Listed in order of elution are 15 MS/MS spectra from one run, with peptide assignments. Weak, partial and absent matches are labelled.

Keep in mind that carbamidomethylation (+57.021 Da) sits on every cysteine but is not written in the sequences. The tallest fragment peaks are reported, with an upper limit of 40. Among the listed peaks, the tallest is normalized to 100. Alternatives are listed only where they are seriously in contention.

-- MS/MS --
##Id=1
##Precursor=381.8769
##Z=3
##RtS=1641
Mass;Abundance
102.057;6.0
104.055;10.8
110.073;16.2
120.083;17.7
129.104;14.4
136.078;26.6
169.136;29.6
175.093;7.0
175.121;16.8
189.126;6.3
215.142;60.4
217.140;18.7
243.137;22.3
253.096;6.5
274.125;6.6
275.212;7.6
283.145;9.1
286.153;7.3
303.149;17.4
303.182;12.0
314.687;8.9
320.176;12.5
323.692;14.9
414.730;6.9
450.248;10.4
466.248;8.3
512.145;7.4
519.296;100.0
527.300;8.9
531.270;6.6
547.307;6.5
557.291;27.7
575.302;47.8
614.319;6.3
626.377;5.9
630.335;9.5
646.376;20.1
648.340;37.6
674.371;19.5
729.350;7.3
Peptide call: LMAAMVHDKK
Confidence: 0.90
Mods: none
Monoisotopic mass: 1142.5940 Da
Annotated peaks:
imm(M) 104.055
imm(H) 110.073
a2+ 217.140
y2+ 275.212
y7++ 414.730
y8++ 450.248
y4+ 527.300

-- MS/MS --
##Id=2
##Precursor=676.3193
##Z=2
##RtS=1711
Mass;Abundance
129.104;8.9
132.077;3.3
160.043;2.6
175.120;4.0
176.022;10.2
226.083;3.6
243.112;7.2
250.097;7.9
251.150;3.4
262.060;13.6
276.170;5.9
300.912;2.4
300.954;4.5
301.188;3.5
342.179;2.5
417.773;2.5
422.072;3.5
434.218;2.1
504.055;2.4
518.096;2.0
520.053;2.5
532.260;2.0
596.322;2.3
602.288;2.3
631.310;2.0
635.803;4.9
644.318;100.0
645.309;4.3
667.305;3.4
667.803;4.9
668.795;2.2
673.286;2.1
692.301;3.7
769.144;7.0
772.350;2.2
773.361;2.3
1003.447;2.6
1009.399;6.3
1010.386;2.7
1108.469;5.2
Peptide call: RMQLDEEM(ox)QR
Confidence: 0.55
Close rivals: RM(ox)QLDEEMQR [0.05]
Annotated peaks for the first candidate:
y1+ 175.120
b5+ 644.318
prec-H2O++ 667.305
prec-NH3++ 667.803
b6+ 773.361

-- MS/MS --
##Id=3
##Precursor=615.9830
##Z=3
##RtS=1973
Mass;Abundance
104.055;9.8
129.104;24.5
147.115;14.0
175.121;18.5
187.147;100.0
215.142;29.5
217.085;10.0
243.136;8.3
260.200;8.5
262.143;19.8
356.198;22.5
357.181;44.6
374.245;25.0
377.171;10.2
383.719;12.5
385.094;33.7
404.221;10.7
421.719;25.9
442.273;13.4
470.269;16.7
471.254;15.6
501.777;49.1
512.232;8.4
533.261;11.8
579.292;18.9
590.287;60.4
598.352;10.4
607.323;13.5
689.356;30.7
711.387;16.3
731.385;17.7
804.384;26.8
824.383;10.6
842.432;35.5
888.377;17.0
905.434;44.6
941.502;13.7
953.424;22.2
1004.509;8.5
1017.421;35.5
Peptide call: KTTHTAAMVTDVGGVDDK
Confidence: 0.99
Mods: none
Monoisotopic mass: 1844.8938 Da
Annotated peaks:
imm(M) 104.055
y1-H2O+ 129.104
y1+ 147.115
TD internal 217.085
y2+ 262.143
b7++ 356.198
y3+ 377.171
b8++ 421.719
b9++ 471.254
y5+ 533.261
b11++ 579.292
y6+ 590.287
y7+ 689.356
b7+ 711.387
y8+ 804.384
b8+ 842.432
y9+ 905.434
b9+ 941.502
y10+ 1004.509

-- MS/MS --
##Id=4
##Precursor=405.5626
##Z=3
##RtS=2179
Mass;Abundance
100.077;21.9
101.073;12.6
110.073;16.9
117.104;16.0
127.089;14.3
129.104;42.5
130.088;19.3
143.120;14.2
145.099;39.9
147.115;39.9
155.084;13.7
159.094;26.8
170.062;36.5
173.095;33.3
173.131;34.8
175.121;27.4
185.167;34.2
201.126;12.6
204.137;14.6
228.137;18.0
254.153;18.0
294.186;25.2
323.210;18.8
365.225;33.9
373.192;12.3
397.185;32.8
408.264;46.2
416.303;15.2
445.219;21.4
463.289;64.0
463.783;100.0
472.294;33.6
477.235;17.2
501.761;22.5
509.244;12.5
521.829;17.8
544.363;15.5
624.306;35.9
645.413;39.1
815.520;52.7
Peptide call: VLIGSHVSMSGK
Confidence: 0.85
Close rivals: VLLGSHVSMSGK [0.10]
Mods: none
Monoisotopic mass: 1213.6489 Da
Annotated peaks for the first candidate:
imm(H) 110.073
y1-H2O+ 129.104
y1-NH3+ 130.088
y1+ 147.115
a2+ 185.167
y2+ 204.137
y7++ 373.192
y9++ 445.219
y10++ 501.761
y5+ 509.244

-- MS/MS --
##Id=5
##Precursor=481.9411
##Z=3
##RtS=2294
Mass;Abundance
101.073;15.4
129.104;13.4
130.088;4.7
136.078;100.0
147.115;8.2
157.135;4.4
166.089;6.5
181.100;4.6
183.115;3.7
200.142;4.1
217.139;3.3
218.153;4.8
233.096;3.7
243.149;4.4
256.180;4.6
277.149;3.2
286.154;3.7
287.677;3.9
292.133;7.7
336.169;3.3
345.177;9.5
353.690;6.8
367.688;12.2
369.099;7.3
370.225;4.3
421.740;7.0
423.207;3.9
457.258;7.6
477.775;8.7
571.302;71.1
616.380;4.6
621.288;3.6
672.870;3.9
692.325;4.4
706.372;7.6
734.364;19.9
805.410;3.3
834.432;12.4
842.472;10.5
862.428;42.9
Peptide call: VM(ox)NKLPEADIVAK
Confidence: 0.90
Mods: oxidation on M2
Monoisotopic mass: 1442.7803 Da
Annotated peaks:
y1-H2O+ 129.104
y1-NH3+ 130.088
y1+ 147.115
b2-CH4SO+ 183.115
y2-H2O+ 200.142
y2+ 218.153
y8++ 421.740
y6+ 616.380
y12++ 672.870
y8+ 842.472

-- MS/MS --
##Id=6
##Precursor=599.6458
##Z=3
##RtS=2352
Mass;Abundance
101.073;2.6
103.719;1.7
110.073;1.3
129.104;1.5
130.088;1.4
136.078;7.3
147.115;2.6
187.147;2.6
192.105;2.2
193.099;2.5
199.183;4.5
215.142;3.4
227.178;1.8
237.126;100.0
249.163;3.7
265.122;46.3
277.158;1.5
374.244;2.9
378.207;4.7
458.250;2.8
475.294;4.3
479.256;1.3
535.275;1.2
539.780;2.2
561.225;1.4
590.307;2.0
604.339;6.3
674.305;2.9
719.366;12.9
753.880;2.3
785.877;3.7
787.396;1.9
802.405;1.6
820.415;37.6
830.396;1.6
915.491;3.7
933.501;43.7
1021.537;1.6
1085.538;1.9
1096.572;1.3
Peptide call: LLAGYGHPEM(ox)GHMLVR
Confidence: 0.35
Close rivals: LLAGYGHPEMGHM(ox)LVR [0.25]
Annotated peaks for the first candidate:
imm(H) 110.073
imm(Y) 136.078
a2+ 199.183
b2+ 227.178
y14++ 785.877
y9+ 1085.538

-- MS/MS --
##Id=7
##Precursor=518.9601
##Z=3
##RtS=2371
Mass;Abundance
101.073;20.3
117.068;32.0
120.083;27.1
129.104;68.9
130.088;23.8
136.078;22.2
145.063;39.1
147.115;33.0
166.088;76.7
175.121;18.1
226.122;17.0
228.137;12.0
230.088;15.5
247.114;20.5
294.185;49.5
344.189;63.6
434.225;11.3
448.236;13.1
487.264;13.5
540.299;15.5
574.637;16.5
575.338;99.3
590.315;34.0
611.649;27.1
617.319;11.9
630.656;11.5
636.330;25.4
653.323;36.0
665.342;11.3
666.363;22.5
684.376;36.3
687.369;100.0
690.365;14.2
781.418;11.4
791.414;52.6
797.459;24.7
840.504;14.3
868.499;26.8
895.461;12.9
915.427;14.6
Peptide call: TRPVETLAPGVMQR
Confidence: 0.90
Mods: none
Monoisotopic mass: 1553.8348 Da
Annotated peaks:
imm(Q) 101.073
y1+ 175.121
APG internal 226.122
y6++ 344.189
y3+ 434.225
y5+ 590.315
b6-H2O+ 666.363
b6+ 684.376
y6+ 687.369
b7+ 797.459
a8+ 840.504
b8+ 868.499

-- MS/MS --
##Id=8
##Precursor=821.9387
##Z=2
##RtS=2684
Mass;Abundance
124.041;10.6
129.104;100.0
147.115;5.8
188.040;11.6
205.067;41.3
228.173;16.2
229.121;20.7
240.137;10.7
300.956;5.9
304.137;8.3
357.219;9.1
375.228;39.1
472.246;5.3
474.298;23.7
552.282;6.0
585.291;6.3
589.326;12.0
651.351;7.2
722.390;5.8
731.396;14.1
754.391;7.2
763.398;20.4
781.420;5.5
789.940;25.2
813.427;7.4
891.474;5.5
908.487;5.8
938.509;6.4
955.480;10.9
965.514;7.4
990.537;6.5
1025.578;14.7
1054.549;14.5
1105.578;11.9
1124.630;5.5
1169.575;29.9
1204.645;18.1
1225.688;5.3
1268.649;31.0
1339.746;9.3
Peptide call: GM(ox)VNTVSHLVDVKEV
Confidence: 0.99
Mods: oxidation on M2
Monoisotopic mass: 1641.8396 Da
Annotated peaks:
b2+ 205.067
VK internal 228.173
y2-H2O+ 229.121
b3-CH4SO+ 240.137
b3+ 304.137
y3-H2O+ 357.219
y3+ 375.228
DVKE internal 472.246
y4+ 474.298
b11++ 585.291
y5+ 589.326
b14-H2O++ 754.391
b14++ 763.398
prec-CH4SO++ 789.940
prec-NH3++ 813.427
b9-CH4SO+ 891.474
b9+ 955.480
y9+ 1025.578
b10+ 1054.549
b11-CH4SO+ 1105.578
b11+ 1169.575
b12-CH4SO+ 1204.645
y11+ 1225.688
b12+ 1268.649
y12+ 1339.746

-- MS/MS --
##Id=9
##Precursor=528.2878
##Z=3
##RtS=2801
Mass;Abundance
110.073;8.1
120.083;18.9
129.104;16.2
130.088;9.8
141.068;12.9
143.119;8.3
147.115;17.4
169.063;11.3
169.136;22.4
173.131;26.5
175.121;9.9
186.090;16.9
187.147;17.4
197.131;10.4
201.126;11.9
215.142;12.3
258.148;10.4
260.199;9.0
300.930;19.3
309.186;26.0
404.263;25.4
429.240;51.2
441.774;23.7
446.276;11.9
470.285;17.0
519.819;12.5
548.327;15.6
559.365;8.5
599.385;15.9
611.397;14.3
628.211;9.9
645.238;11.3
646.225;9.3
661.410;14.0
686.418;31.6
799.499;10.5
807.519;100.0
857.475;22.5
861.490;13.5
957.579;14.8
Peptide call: ANGGDM(ox)TLPVTHLLK
Confidence: 0.90
Mods: oxidation on M6
Monoisotopic mass: 1581.8185 Da
Annotated peaks:
imm(H) 110.073
y1-H2O+ 129.104
y1-NH3+ 130.088
y1+ 147.115
b2-NH3+ 169.063
b2+ 186.090
y3++ 187.147
y2+ 260.199
y7++ 404.263
PVTHL internal 548.327
y5+ 611.397
b7-H2O+ 645.238
b7-NH3+ 646.225
PVTHLL internal 661.410
y7+ 807.519
Likely interfering peptide: VGTLSPEILK [z=2] - b3+ 258.148, y5+ 599.385, y6+ 686.418, y9+ 957.579

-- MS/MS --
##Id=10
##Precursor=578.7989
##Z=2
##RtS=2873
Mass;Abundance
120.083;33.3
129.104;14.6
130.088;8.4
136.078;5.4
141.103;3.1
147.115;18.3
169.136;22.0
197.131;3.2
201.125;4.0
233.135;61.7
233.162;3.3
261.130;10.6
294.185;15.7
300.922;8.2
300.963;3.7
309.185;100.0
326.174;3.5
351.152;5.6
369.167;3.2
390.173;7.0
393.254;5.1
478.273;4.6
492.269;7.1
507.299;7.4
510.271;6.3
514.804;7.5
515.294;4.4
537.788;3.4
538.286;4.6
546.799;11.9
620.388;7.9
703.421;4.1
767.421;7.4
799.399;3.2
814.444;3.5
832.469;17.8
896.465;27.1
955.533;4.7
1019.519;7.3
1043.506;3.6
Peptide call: M(ox)IEM(ox)LNVFK
Confidence: 0.99
Mods: oxidation on M1 and oxidation on M4
Monoisotopic mass: 1155.5668 Da
Annotated peaks:
imm(F) 120.083
y1-H2O+ 129.104
y1-NH3+ 130.088
y1+ 147.115
b2-CH4SO+ 197.131
a2+ 233.135
b2+ 261.130
y2+ 294.185
b3-CH4SO+ 326.174
b3+ 390.173
y3+ 393.254
y4+ 507.299
prec-CH4SO++ 546.799
y5+ 620.388
y6-CH4SO+ 703.421
y6+ 767.421
y7-CH4SO+ 832.469
y7+ 896.465

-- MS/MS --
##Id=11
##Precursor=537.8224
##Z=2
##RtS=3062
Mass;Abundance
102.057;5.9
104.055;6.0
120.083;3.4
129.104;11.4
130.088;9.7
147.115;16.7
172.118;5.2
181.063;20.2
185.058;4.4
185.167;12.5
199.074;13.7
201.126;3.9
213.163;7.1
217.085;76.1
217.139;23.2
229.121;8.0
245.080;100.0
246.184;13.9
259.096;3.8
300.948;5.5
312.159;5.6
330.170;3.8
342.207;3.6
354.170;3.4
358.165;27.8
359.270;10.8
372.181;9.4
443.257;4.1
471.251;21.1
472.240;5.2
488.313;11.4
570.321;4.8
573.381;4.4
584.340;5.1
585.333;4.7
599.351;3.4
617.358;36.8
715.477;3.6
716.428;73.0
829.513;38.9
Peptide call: MIDLKDIVK
Confidence: 0.90
Mods: none
Monoisotopic mass: 1073.6155 Da
Annotated peaks:
imm(M) 104.055
y1-H2O+ 129.104
y1-NH3+ 130.088
y1+ 147.115
a2+ 217.139
y2+ 246.184
y3+ 359.270
y6+ 715.477

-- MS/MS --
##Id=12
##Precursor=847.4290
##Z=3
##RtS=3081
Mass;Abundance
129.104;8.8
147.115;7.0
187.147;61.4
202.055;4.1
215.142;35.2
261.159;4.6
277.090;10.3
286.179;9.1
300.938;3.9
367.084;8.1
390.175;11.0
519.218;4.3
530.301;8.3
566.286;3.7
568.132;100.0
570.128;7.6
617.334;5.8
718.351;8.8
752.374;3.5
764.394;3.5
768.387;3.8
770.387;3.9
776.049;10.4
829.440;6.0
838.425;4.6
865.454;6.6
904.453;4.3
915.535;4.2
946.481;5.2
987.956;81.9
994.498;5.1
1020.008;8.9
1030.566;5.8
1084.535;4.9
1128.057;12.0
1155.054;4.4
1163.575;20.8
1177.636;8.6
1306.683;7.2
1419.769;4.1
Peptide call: TLASEFEQVKEFHETFSPATNK
Confidence: 0.99
Mods: none
Monoisotopic mass: 2539.2231 Da
Annotated peaks:
y1-H2O+ 129.104
y1+ 147.115
a2+ 187.147
b2+ 215.142
y2+ 261.159
b3+ 286.179
y5+ 530.301
y10++ 566.286
y6+ 617.334
y19+++ 752.374
y7+ 764.394
y13++ 768.387
y20+++ 776.049
b14++ 838.425
y8+ 865.454
y16++ 946.481
y9+ 994.498
y17++ 1020.008
y18++ 1084.535
y19++ 1128.057
y20-NH3++ 1155.054
y20++ 1163.575

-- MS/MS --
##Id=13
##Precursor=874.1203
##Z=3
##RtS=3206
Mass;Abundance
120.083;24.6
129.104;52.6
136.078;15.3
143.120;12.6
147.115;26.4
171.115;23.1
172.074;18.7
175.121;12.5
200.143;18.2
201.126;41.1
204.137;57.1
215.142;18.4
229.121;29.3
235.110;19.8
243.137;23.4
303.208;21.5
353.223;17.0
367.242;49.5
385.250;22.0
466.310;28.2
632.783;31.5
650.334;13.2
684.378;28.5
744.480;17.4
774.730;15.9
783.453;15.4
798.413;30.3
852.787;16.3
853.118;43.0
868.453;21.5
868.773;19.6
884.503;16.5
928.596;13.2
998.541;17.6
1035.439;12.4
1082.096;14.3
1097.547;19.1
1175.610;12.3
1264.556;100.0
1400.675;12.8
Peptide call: DIAKDDM(ox)ETLATENEAIKEALVGK
Confidence: 0.90
Mods: oxidation on M7
Monoisotopic mass: 2619.2949 Da
Annotated peaks:
y1-H2O+ 129.104
y1+ 147.115
a2+ 201.126
y2+ 204.137
b2+ 229.121
y3+ 303.208
prec-CH4SO+++ 852.787
prec-CH4SO+++ isotope 853.118
y9+ 928.596
b9+ 1035.439

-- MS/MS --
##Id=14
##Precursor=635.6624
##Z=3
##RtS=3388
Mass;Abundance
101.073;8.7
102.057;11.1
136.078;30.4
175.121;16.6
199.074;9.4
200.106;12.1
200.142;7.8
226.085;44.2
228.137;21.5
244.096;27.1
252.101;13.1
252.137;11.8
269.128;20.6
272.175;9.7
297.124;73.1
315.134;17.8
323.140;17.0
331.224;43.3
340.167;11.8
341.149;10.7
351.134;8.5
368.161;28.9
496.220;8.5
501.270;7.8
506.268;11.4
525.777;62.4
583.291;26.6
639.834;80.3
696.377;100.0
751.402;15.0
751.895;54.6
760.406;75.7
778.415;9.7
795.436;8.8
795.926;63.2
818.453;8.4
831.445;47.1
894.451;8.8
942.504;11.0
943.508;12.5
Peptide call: ENAAQIIDYVVENDRR
Confidence: 0.99
Mods: none
Monoisotopic mass: 1903.9388 Da
Annotated peaks:
imm(Q) 101.073
a1+ 102.057
imm(Y) 136.078
y1+ 175.121
AQ internal 200.106
b2-H2O+ 226.085
b2+ 244.096
b3-H2O+ 297.124
b3+ 315.134
y2+ 331.224
b4-H2O+ 368.161
b5-H2O+ 496.220
y8++ 525.777
y9++ 583.291
y10++ 639.834
y11++ 696.377
y12-H2O++ 751.402
y12-NH3++ 751.895
y12++ 760.406
y13++ 795.926
y14++ 831.445

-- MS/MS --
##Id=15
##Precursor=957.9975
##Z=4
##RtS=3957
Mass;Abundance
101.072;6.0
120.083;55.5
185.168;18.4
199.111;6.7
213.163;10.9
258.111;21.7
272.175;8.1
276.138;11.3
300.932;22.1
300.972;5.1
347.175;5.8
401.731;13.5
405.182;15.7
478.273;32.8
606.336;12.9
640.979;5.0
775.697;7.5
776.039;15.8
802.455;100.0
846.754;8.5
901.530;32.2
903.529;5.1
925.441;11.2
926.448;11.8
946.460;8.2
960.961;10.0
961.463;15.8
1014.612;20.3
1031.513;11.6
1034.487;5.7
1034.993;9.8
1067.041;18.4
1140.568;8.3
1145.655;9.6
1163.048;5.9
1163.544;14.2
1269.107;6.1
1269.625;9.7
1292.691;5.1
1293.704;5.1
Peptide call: VLPTPMM(ox)NIINGGSHSDAPIAFQEFMIVPVGAPSFK
Confidence: 0.45
Close rivals: VLPTPM(ox)MNIINGGSHSDAPIAFQEFMIVPVGAPSFK [0.45]
Annotated peaks for the first candidate:
imm(Q) 101.072
imm(F) 120.083
a2+ 185.168
PT internal 199.111
b2+ 213.163
QE internal 258.111
FQ internal 276.138
AFQ internal 347.175
y8++ 401.731
FQE internal 405.182
y4+ 478.273
y6+ 606.336
y8+ 802.455
y9+ 901.530
b18++ 926.448
y10+ 1014.612
b20++ 1031.513
b21++ 1067.041
b22++ 1140.568
y11+ 1145.655
b24++ 1269.107

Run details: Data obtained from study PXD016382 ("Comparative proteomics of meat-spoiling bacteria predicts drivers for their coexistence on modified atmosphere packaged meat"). Enzyme: trypsin. The measurements used Q Exactive HF-X as the mass spectrometer and HCD for fragmentation.